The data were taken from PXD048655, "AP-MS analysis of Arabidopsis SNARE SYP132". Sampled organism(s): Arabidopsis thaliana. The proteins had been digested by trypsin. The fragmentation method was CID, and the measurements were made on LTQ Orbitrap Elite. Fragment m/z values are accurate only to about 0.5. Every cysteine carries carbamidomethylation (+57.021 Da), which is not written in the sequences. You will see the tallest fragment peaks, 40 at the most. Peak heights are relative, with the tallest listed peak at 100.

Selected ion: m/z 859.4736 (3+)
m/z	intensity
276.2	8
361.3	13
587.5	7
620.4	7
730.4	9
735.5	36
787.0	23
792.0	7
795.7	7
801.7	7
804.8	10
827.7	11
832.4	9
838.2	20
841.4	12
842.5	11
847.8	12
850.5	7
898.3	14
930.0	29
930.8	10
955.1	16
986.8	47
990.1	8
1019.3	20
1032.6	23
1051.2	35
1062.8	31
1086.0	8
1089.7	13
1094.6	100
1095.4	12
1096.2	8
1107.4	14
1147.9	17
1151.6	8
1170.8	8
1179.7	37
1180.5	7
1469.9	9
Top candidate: FAGLSEIM(ox)EIPVLKGEIIM(ox)PTKK (prob. 99%)
Formula: C117H198N26O34S2
Mass error: -0.6 ppm
Explained intensity: 63%
Backbone bonds with an ion: 11 of 22
Source protein: Large ribosomal subunit protein bL31c (RPL31, Q9FWS4)
Residues: 113-135
Organism: Arabidopsis thaliana
Measured neutral mass: 2575.399 Da
Order not fixed by the main ion series: F1-A2, M8-E9, P11-K14, E16-I18, M19-K23
Marked peaks: 276.2 -> b3, 361.3 -> a4, 587.5 -> b6-H2O, 620.4 -> y5, 730.4 -> y19+++, 735.5 -> y13++, 787.0 -> y21+++, 792.0 -> y14++, 801.7 -> b15++, 930.0 -> y16++, 986.8 -> y17++, 1032.6 -> y9, 1051.2 -> y18++, 1089.7 -> b10-H2O, 1094.6 -> y19++, 1107.4 -> b10, 1170.8 -> y21-H2O++, 1179.7 -> y21++, 1469.9 -> y13